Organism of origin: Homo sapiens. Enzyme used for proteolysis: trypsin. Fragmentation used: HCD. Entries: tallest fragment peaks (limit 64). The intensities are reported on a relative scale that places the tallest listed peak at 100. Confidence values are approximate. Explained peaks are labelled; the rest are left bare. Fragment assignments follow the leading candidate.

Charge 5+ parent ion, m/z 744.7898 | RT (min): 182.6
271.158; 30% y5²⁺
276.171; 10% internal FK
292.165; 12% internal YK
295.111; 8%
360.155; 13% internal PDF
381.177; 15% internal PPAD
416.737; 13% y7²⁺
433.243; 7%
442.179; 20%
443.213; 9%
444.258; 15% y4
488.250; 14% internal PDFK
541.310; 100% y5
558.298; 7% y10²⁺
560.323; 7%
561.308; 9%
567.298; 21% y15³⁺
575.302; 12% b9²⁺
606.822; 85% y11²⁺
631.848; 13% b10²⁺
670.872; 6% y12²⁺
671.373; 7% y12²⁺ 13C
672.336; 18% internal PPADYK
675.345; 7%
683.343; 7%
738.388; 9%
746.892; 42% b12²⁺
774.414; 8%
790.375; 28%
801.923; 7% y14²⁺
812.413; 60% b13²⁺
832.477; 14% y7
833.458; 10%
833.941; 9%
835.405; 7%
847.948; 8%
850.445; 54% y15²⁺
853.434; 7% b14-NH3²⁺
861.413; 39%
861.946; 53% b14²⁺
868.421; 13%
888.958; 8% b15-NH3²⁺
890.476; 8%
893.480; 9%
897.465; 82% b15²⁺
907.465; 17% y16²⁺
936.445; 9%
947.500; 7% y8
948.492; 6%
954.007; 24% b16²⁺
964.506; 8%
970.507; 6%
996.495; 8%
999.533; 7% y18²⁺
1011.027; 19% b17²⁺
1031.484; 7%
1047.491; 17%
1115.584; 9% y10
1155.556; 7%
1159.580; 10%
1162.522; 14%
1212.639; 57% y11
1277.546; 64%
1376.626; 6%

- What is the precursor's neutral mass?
  First m/z − 1.00728, then × 5: 3718.913 Da.

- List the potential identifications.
  KLEEERHNLITEMVALNPDFKPPADYKPPATR (prob. 99%)

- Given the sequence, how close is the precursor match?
  The expected m/z is 744.7901, making the error -0.4 ppm.